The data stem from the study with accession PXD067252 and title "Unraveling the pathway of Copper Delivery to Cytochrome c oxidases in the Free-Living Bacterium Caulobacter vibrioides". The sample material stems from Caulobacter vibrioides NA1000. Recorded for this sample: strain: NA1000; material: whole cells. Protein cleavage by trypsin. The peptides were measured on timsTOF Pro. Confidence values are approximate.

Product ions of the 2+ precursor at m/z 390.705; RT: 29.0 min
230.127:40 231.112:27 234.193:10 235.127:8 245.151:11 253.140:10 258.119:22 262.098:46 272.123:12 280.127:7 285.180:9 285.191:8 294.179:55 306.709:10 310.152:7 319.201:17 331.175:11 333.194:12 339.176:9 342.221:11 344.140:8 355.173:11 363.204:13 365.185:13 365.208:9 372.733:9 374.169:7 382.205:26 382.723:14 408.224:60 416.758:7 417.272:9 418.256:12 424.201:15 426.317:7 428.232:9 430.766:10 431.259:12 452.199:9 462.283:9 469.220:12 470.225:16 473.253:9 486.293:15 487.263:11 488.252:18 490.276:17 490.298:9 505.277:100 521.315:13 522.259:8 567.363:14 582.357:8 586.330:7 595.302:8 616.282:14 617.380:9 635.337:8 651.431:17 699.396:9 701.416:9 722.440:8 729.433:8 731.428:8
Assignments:
  253.140 y4++
  258.119 b3-H2O
  294.179 y2
  469.220 b5-H2O
  487.263 y4-H2O
  488.252 y4-NH3
  505.277 y4
  616.282 b6-H2O
Top candidate: AGFNPFK
Posterior probability: 50%
Could also be: something else - 50%
Neutral mass: 779.395 Da